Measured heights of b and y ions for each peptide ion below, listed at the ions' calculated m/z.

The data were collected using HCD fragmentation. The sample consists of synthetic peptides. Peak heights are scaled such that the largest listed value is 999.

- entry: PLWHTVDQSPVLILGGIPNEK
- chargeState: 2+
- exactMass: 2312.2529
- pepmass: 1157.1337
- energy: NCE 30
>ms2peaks
487.251; 999 [y_4],
714.378; 180 [y_7],
827.462; 180 [y_8],
534.282; 110 [b_4],
849.425; 110 [b_7],
1064.516; 110 [b_9],
687.364; 100 [b_12++],
977.484; 100 [b_8],
1249.751; 100 [y_12],
635.330; 80 [b_5],
959.026; 80 [y_18++],
1486.805; 80 [b_13],
940.546; 70 [y_9],
1053.630; 70 [y_10],
211.144; 40 [b_2],
276.155; 40 [y_2],
390.198; 40 [y_3],
657.357; 40 [y_6],
1373.721; 40 [b_12],
1579.869; 40 [y_15],
397.223; 30 [b_3],
630.822; 30 [b_11++],
734.398; 30 [b_6],
1260.637; 30 [b_11],
1336.783; 30 [y_13],
1464.842; 30 [y_14],
1678.937; 30 [y_16],
1827.016; 30 [b_17],
147.113; 20 [y_1],
600.335; 20 [y_5]
//

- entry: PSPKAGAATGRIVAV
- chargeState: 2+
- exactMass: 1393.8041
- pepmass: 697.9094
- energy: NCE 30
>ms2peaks
605.867; 999 [y_13++],
985.579; 330 [y_11],
914.542; 310 [y_10],
649.383; 200 [y_14++],
786.483; 120 [y_8],
603.851; 110 [b_13++],
481.277; 100 [b_5],
557.341; 100 [y_12++],
639.370; 100 [b_14++],
1210.727; 80 [y_13],
185.092; 70 [b_2],
715.446; 60 [y_7],
857.520; 60 [y_9],
410.240; 50 [b_4],
614.398; 40 [y_6],
1113.674; 40 [y_12],
554.317; 30 [b_12++],
609.336; 30 [b_7],
680.373; 30 [b_8],
189.123; 20 [y_2],
538.298; 20 [b_6],
497.775; 10 [b_11++]
//

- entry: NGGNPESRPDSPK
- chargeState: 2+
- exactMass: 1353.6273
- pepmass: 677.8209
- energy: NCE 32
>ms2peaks
1012.506; 999 [y_9],
331.198; 450 [y_3],
1024.444; 420 [b_10],
506.757; 380 [y_9++],
244.166; 320 [y_2],
343.136; 300 [b_4],
229.093; 280 [b_3],
172.072; 260 [b_2],
620.799; 220 [y_12++],
786.410; 180 [y_7],
1111.476; 170 [b_11],
563.778; 160 [y_10++],
592.289; 160 [y_11++],
543.277; 130 [y_5],
812.365; 100 [b_8],
915.453; 70 [y_8],
1126.549; 60 [y_10],
147.113; 50 [y_1],
699.378; 50 [y_6],
1183.570; 40 [y_11],
569.231; 30 [b_6],
393.709; 20 [y_7++],
440.189; 10 [b_5],
556.242; 10 [b_11++]
//

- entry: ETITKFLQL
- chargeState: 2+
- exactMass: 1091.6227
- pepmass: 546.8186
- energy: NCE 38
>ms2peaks
132.102; 999 [y_1],
749.456; 688 [y_6],
231.098; 513 [b_2],
260.160; 338 [y_2],
417.242; 324 [b_7++],
648.408; 283 [y_5],
720.393; 216 [b_6],
833.477; 135 [b_7],
862.540; 122 [y_7],
373.245; 95 [y_3],
445.229; 95 [b_4],
520.313; 54 [y_4],
344.182; 40 [b_3]
//

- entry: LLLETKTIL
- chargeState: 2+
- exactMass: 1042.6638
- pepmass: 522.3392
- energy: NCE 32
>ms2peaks
227.175; 999 [b_2],
817.503; 699 [y_7],
704.419; 410 [y_6],
575.376; 390 [y_5],
799.492; 330 [b_7],
132.102; 210 [y_1],
474.329; 140 [y_4],
930.587; 80 [y_8],
340.259; 70 [b_3],
400.250; 60 [b_7++],
912.576; 60 [b_8],
409.255; 50 [y_7++],
698.445; 50 [b_6],
245.186; 40 [y_2]
//

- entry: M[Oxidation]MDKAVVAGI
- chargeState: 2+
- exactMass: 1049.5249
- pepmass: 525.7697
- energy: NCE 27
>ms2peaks
189.123; 999 [y_2],
791.379; 659 [b_7],
862.416; 529 [b_8],
132.102; 509 [y_1],
692.311; 460 [b_6],
919.438; 460 [b_9],
260.160; 380 [y_3],
772.456; 190 [y_8],
593.242; 130 [b_5],
279.083; 100 [b_2],
396.193; 100 [b_7++],
460.222; 90 [b_9++],
359.229; 70 [y_4],
431.712; 70 [b_8++],
394.110; 50 [b_3],
522.205; 50 [b_4],
346.659; 30 [b_6++],
657.429; 20 [y_7]
//